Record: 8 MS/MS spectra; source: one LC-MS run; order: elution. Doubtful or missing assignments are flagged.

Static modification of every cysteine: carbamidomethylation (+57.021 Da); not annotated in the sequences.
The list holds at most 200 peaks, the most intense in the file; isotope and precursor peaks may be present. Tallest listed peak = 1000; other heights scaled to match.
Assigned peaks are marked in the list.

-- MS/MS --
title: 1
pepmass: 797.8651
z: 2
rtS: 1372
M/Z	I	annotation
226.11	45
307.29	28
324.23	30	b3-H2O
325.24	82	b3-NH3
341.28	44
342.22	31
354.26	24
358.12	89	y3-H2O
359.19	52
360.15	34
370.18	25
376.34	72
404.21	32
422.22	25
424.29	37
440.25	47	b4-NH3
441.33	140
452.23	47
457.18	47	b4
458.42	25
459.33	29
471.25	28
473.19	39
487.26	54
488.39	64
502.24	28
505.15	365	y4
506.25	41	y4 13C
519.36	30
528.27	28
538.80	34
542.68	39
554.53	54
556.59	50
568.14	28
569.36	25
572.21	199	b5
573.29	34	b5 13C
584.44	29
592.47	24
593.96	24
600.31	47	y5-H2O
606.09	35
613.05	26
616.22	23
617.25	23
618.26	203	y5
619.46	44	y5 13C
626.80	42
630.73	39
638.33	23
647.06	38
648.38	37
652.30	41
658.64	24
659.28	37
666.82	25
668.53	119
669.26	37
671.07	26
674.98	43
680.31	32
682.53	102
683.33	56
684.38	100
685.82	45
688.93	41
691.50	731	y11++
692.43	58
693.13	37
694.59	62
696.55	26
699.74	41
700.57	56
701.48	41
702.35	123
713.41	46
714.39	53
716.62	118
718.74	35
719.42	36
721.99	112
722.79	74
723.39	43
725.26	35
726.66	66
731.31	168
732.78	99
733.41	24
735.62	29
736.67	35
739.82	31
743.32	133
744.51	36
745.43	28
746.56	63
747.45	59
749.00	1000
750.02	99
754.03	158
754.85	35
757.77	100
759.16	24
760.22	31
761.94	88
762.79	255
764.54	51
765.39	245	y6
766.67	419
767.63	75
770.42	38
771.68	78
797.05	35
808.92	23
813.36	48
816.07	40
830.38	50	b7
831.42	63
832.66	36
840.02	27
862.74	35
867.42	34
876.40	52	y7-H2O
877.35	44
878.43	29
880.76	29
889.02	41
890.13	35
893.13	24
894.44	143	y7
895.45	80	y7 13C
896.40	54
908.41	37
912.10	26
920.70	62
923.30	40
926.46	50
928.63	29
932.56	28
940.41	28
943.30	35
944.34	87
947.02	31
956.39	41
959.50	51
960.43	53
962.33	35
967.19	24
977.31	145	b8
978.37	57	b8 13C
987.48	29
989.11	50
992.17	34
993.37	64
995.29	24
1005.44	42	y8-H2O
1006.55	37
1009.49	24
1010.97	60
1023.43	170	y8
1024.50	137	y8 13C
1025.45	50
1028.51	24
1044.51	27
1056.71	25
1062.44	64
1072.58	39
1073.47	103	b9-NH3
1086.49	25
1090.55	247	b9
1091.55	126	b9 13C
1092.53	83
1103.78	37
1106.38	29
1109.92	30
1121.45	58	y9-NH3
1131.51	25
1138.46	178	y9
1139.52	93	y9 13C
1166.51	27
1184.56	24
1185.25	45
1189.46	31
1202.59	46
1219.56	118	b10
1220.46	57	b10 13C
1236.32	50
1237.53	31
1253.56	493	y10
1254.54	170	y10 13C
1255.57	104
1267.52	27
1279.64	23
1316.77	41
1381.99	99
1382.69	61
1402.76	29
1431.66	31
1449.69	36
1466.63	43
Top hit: VNKDDEEFIES[+27.9949]NK
Est. probability: 0.90
Precursor mass error: -0.1 ppm
Share of listed intensity explained: 34%
Backbone bonds with an ion: 9 of 12
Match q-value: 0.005
Neutral mass: 1593.716 Da
Order not shown by the fragments: V1-N2, S11-K13

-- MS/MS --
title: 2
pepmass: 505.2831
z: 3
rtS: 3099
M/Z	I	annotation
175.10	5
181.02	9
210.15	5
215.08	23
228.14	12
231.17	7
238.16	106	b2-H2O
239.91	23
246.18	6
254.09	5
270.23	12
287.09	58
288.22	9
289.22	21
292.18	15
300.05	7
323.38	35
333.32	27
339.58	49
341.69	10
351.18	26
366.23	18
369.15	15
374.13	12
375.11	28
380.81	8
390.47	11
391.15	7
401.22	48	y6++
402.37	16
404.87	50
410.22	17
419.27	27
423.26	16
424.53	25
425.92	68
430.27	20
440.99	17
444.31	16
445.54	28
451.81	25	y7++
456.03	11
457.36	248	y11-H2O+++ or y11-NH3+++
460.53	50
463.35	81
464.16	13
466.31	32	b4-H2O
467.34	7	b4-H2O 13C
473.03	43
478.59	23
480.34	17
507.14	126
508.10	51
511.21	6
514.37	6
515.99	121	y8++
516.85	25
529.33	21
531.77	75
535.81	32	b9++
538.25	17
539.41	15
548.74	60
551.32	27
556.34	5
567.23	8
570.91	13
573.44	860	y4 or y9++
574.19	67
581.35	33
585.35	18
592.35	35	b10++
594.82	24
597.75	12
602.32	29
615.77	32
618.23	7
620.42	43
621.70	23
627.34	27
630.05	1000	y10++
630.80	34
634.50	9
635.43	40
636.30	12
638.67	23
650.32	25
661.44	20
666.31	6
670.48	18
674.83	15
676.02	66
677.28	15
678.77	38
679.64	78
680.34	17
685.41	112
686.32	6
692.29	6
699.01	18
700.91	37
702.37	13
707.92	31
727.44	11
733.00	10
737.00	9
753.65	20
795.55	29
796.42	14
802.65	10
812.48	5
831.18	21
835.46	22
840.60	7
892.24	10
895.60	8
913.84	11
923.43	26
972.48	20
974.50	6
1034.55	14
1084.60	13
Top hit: [+27.9949]-VKIDQTVEELRR
Est. probability: 0.70
Could also be: VK[+27.9949]IDQTVEELRR 0.20
Neutral mass: 1512.827 Da

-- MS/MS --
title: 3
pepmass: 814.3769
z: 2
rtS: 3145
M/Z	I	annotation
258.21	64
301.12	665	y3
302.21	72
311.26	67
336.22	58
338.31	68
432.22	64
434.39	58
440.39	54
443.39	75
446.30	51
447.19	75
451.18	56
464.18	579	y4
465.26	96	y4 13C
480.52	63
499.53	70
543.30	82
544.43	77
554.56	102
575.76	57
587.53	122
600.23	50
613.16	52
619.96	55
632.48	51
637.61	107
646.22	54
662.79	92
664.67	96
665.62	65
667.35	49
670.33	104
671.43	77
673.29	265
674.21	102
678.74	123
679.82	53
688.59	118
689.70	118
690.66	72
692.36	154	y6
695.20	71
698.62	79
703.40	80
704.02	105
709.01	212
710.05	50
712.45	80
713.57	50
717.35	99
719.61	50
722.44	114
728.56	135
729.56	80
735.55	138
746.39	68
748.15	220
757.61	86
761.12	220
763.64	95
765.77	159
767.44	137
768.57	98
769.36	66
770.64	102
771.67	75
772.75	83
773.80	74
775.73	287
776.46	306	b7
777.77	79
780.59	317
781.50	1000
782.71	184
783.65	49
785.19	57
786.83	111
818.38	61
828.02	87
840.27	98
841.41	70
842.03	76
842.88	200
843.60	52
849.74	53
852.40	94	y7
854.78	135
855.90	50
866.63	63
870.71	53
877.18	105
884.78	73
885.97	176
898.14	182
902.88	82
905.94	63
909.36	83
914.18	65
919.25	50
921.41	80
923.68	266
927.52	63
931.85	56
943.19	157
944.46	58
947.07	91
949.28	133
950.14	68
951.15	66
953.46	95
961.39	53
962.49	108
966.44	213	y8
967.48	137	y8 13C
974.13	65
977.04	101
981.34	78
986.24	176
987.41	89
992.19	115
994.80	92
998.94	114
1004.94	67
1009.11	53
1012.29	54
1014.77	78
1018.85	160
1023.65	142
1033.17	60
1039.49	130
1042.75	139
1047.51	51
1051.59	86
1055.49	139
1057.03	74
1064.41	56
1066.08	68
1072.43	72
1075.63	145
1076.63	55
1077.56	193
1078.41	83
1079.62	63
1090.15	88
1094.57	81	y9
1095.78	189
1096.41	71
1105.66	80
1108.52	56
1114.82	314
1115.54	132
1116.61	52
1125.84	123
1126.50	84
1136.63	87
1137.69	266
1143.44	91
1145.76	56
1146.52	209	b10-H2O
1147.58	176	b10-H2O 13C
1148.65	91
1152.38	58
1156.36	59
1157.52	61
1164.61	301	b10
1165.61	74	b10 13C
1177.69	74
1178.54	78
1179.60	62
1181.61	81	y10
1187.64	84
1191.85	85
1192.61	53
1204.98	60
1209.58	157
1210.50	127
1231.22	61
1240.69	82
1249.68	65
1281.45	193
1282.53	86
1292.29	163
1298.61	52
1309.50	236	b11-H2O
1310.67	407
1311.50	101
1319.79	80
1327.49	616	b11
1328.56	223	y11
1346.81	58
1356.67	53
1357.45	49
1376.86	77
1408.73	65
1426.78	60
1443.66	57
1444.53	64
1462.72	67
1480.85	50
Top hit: [+27.9949]-IASFSQNCDIYPGK
Est. probability: 0.55
Could also be: IASFS[+27.9949]QNCDIYPGK 0.20; IAS[+27.9949]FSQNCDIYPGK 0.10
Neutral mass: 1626.739 Da

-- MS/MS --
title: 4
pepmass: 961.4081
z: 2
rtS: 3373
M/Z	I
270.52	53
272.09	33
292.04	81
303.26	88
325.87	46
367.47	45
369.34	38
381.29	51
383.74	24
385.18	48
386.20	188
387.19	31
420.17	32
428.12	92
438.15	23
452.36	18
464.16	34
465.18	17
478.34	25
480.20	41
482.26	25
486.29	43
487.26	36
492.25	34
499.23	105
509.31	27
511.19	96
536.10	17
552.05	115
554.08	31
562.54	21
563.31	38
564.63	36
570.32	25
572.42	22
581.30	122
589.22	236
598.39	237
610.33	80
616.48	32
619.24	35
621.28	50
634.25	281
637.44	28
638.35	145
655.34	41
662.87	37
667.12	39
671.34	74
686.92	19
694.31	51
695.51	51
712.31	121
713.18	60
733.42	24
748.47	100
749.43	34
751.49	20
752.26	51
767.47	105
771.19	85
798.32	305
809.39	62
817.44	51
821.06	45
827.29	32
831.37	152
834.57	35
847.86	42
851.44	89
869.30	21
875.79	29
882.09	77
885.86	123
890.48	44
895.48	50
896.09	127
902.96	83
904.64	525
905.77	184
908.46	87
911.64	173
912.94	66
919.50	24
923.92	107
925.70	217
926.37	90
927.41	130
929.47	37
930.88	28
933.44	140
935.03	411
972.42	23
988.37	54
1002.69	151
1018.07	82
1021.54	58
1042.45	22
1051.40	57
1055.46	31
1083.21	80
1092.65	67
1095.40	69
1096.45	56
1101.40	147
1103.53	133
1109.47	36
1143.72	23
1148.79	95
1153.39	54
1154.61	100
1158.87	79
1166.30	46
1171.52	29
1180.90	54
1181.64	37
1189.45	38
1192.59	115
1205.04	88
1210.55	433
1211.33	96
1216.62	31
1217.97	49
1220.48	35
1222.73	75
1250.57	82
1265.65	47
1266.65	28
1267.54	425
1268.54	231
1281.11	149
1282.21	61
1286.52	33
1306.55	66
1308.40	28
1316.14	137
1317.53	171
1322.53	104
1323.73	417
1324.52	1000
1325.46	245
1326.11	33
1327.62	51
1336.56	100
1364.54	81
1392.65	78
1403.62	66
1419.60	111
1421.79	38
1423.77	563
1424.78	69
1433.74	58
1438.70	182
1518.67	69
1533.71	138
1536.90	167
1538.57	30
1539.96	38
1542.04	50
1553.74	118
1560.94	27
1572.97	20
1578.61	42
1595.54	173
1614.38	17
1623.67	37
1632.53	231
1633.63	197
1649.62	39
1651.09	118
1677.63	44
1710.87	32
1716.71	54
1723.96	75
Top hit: unassigned
Neutral mass: 1920.802 Da

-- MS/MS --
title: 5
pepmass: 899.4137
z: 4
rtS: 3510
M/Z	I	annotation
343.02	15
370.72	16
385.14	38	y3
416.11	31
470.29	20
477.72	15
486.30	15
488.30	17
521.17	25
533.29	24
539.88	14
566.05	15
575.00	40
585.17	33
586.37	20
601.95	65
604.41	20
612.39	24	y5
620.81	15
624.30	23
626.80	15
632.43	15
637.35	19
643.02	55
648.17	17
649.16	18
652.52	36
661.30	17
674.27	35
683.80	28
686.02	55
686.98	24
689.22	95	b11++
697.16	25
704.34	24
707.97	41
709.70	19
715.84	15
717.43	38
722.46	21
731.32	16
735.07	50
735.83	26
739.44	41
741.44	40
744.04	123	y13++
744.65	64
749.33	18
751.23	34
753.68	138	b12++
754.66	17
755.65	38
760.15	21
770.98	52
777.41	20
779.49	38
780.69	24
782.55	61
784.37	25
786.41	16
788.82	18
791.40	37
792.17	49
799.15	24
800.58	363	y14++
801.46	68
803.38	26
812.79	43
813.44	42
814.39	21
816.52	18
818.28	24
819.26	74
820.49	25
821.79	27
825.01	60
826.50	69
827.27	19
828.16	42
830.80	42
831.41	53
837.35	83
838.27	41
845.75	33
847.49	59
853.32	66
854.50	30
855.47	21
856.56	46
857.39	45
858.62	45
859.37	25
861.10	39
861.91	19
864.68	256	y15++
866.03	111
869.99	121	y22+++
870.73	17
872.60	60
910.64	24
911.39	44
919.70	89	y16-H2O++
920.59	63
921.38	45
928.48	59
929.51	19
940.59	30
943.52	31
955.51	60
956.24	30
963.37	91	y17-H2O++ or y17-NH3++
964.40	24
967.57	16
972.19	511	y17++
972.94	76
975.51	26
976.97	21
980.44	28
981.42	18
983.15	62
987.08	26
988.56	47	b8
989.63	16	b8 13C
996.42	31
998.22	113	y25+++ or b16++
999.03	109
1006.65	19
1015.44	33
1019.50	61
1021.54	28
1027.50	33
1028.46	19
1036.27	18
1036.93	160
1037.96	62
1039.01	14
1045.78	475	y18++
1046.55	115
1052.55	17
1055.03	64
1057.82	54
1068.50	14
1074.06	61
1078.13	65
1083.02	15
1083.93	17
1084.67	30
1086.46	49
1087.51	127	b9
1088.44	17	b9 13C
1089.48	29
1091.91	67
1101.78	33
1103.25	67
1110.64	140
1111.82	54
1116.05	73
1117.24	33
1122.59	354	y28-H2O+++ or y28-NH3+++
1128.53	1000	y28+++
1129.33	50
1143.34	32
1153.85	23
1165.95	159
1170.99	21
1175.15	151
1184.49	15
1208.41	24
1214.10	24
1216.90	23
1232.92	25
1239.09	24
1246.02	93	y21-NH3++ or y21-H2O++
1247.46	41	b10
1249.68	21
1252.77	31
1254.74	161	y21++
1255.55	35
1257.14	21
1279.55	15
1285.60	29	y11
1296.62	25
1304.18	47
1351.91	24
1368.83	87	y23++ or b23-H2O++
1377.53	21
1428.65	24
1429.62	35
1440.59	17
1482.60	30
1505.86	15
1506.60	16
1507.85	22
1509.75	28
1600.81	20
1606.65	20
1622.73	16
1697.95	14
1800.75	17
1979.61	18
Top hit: VLN[+0.9840]CDKQEVCEEFSQQLNSNGCITQQVHTK
Est. probability: 0.45
Could also be: VLNCDKQ[+0.9840]EVCEEFSQQLNSNGCITQQVHTK 0.25; VLNCDKQEVCEEFSQQ[+0.9840]LNSNGCITQQVHTK 0.05; VLNCDKQEVCEEFSQ[+0.9840]QLNSNGCITQQVHTK 0.05
Neutral mass: 3593.626 Da

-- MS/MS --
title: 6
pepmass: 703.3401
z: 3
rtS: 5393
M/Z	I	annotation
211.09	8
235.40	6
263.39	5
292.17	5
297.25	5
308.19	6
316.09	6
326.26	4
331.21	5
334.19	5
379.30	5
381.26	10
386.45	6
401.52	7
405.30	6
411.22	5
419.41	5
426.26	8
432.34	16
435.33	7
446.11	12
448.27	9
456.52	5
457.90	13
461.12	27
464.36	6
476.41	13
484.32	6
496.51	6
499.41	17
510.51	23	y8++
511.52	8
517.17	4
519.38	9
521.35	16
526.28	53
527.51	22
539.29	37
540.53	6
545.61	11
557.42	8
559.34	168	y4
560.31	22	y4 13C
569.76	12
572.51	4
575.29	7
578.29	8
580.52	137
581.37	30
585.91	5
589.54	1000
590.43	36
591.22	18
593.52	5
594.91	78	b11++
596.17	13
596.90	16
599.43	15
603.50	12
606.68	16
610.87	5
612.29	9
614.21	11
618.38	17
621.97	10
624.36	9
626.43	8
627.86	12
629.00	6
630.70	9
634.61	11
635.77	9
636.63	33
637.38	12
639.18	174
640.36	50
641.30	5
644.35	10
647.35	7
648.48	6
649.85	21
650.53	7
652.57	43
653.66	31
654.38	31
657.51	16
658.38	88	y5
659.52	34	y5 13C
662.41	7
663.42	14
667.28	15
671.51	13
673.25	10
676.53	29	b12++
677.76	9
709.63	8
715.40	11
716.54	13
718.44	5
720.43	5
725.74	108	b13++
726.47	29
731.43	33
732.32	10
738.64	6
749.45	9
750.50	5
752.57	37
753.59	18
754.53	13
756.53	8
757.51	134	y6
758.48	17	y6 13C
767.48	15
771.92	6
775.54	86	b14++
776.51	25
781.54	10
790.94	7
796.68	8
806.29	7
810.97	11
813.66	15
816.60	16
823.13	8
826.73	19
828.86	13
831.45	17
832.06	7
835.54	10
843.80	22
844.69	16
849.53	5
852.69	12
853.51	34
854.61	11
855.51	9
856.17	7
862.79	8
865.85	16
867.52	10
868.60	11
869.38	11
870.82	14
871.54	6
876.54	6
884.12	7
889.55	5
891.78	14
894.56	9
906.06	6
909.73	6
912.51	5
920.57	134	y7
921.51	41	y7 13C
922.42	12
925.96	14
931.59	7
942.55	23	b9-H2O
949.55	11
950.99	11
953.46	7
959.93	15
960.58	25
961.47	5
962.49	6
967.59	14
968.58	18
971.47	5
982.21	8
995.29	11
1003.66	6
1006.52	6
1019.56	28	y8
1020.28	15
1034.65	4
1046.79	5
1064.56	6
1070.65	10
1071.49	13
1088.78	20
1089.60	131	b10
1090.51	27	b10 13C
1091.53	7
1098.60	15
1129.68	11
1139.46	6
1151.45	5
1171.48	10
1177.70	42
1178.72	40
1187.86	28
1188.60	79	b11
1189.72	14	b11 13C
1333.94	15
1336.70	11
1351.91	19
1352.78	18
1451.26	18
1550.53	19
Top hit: LGQSLDCN[+0.9840]AEVYVVPWEK
Est. probability: 0.85
Precursor mass error: +2.5 ppm
Share of listed intensity explained: 26%
Backbone bonds with an ion: 5 of 17
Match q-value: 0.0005
Neutral mass: 2106.998 Da
Order not shown by the fragments: L1-E10, P15-K18

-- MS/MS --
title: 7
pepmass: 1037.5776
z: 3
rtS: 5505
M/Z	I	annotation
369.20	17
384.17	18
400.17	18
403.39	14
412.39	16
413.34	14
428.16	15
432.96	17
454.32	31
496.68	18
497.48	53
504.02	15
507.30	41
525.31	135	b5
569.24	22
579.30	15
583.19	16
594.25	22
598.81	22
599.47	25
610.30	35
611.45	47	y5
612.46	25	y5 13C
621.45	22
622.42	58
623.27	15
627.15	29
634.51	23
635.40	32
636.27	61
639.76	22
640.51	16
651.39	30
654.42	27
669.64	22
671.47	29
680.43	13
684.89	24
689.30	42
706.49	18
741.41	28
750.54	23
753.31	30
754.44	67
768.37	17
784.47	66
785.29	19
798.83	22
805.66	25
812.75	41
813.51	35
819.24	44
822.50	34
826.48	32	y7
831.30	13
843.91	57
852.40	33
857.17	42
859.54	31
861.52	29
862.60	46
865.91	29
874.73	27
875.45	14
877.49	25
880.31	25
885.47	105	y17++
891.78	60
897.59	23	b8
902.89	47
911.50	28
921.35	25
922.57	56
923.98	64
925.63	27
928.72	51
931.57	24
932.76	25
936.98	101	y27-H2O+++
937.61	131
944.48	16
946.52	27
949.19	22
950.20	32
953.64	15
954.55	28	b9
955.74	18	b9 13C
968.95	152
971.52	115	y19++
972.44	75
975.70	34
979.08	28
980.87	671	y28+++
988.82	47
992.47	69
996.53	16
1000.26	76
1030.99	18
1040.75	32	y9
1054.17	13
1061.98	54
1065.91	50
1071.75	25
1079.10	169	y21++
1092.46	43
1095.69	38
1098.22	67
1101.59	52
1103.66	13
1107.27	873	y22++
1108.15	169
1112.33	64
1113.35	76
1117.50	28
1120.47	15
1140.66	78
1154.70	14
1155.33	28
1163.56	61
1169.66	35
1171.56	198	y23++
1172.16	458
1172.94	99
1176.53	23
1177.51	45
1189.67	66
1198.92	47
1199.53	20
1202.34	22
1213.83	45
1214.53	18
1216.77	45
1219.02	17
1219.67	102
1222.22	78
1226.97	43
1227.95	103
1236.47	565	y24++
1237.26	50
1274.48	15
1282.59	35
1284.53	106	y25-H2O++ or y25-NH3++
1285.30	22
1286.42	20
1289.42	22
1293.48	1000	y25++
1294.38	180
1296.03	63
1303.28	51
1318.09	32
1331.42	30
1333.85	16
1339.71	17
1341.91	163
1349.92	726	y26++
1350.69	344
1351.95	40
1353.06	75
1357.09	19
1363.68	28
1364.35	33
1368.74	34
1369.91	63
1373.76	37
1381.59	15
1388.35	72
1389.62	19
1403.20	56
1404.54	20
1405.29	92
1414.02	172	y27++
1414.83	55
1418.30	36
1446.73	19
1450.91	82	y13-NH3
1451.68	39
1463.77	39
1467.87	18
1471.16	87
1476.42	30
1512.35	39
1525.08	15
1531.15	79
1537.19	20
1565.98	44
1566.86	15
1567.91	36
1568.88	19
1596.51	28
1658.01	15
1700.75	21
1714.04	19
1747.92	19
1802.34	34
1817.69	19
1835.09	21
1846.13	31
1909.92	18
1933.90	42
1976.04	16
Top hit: AVLQLNEEGVDTAGSTGVTLNLTSKPIILR picked at isotope +1
Est. probability: 0.60
Could also be: AVLQLN[+0.9840]EEGVDTAGSTGVTLNLTSKPIILR 0.20
Neutral mass: 3109.711 Da (M+1 peak)

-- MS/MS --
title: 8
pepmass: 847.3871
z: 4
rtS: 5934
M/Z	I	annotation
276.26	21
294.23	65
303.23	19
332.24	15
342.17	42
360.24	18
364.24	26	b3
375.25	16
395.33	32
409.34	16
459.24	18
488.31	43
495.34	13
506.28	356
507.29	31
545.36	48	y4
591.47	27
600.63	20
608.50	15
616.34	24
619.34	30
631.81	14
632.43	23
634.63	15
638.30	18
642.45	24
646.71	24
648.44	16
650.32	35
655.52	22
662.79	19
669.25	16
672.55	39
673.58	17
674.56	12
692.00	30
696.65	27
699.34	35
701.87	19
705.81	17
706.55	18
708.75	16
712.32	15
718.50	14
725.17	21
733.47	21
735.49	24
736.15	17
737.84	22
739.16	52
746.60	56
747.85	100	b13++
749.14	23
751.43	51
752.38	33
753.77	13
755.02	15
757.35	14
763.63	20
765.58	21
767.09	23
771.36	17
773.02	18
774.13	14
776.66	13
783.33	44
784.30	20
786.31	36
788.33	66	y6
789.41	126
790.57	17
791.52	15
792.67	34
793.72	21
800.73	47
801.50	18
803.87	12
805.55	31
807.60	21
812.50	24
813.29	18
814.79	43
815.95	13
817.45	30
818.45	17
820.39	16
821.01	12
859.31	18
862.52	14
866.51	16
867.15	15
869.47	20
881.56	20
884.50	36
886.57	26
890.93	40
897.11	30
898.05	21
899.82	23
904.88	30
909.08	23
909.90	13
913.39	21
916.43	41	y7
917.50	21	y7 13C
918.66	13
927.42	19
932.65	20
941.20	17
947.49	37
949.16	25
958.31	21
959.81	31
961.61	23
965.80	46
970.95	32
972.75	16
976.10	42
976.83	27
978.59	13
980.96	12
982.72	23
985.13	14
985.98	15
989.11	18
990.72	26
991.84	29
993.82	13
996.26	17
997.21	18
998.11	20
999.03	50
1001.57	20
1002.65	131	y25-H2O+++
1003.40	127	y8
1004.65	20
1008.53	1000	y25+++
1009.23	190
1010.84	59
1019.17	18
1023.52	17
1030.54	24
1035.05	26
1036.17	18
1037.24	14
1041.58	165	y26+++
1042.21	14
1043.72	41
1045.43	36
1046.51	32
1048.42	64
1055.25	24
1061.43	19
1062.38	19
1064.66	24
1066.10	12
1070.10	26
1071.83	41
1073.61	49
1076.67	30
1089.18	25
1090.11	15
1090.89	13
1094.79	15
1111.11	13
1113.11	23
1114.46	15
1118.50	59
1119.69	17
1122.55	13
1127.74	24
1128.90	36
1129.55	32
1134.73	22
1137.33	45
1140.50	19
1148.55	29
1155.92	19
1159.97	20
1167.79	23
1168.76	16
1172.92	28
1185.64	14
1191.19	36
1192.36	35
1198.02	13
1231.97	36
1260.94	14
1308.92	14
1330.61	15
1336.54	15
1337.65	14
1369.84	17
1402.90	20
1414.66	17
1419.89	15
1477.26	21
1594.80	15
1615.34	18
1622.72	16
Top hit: TYVPPPFSQDLFTFHADMCQ[+0.9840]SQNEELQR
Est. probability: 0.35
Could also be: TYVPPPFSQDLFTFHADMCQSQNEELQR picked at isotope +1 0.30; TYVPPPFSQ[+0.9840]DLFTFHADMCQSQNEELQR 0.10; TYVPPPFSQDLFTFHADMCQSQN[+0.9840]EELQR 0.10
Neutral mass: 3385.519 Da

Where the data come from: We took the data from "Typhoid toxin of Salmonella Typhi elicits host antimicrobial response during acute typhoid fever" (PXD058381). The sample is from Homo sapiens. Plasma proteomics of human participants challenged with wild-type toxigenic or toxin-negative Salmonella Typhi, compared with uninfected baseline samples. The study asks which host proteins are released in response to typhoid toxin during bacteraemia. Sample details: material: blood plasma, immunodepleted of 14 abundant proteins. Protein digestion was performed with trypsin. Tandem mass spectra were obtained on LTQ Orbitrap Elite by means of CID fragmentation. Fragments were measured at unit resolution, so match them within 0.5 m/z.